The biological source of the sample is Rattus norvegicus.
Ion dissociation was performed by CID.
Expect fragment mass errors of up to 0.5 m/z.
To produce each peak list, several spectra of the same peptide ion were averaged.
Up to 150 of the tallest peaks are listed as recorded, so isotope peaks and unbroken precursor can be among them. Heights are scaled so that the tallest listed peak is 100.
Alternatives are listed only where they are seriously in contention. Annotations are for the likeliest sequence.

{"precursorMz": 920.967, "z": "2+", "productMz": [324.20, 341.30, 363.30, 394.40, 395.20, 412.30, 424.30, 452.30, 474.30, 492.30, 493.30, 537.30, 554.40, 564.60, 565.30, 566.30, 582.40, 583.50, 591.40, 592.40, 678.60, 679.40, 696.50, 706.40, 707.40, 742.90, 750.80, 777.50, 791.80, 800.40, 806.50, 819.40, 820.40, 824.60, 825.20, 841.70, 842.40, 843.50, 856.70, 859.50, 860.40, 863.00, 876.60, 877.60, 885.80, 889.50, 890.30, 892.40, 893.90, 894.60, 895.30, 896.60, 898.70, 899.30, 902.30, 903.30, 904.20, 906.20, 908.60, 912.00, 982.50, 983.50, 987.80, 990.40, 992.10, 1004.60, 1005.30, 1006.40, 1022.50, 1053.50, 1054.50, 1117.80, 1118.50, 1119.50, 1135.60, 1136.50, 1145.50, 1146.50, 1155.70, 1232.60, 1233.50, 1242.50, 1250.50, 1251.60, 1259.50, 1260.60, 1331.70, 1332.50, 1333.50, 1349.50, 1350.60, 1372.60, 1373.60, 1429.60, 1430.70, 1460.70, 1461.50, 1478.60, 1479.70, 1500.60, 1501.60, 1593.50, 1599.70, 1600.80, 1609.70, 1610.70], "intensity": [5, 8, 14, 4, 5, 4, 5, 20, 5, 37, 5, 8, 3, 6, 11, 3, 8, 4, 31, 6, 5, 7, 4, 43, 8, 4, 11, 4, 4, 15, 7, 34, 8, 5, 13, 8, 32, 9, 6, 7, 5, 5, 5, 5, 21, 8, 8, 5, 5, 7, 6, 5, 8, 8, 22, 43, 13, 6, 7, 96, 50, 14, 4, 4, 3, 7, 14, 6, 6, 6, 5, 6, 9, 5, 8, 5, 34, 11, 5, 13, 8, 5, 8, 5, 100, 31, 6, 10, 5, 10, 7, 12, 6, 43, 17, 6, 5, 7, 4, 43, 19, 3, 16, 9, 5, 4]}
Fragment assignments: 324.20: b(3)-NH3 | 341.30: b(3) | 363.30: y(3) | 395.20: b(4)-NH3 | 412.30: b(4) | 452.30: b(5)-NH3 | 474.30: y(4)-H2O | 492.30: y(4) | 493.30: y(4) iso1 | 554.40: a(6) | 565.30: b(6)-NH3 | 566.30: b(6)-NH3 iso1 | 582.40: b(6) | 583.50: b(6) iso1 | 591.40: y(5) | 592.40: y(5) iso1 | 679.40: b(7)-NH3 | 696.50: b(7) | 706.40: y(6) | 707.40: y(6) iso1 | 750.80: y(13)++ | 800.40: y(14)++ | 819.40: y(7) | 820.40: y(7) iso1 | 842.40: b(8)-NH3 | 843.50: b(8)-NH3 iso1 | 859.50: b(8) | 860.40: b(8) iso1 | 912.00: p-H2O++ | 982.50: y(8) | 983.50: y(8) iso1 | 1004.60: b(9)-H2O | 1022.50: b(9) | 1118.50: b(10)-NH3 | 1119.50: b(10)-NH3 iso1 | 1135.60: b(10) | 1136.50: b(10) iso1 | 1145.50: y(9) | 1146.50: y(9) iso1 | 1232.60: b(11)-H2O | 1242.50: y(10)-NH3 | 1250.50: b(11) | 1251.60: b(11) iso1 | 1259.50: y(10) | 1260.60: y(10) iso1 | 1331.70: b(12)-H2O | 1349.50: b(12) | 1350.60: b(12) iso1 | 1372.60: y(11) | 1373.60: y(11) iso1 | 1429.60: y(12) | 1430.70: y(12) iso1 | 1460.70: b(13)-H2O | 1461.50: b(13)-H2O iso1 | 1478.60: b(13) | 1479.70: b(13) iso1 | 1500.60: y(13) | 1501.60: y(13) iso1 | 1599.70: y(14) | 1600.80: y(14) iso1 | 1609.70: b(14) | 1610.70: b(14) iso1
Top hit: QLVAGINYYLDVEMGR (0.99)
Modified residues: none | Elemental formula: C82H129N21O25S | Source protein: Cystatin-C (Cst3, P14841) | Order not fixed by the main ion series: Q1-L2, G15-R16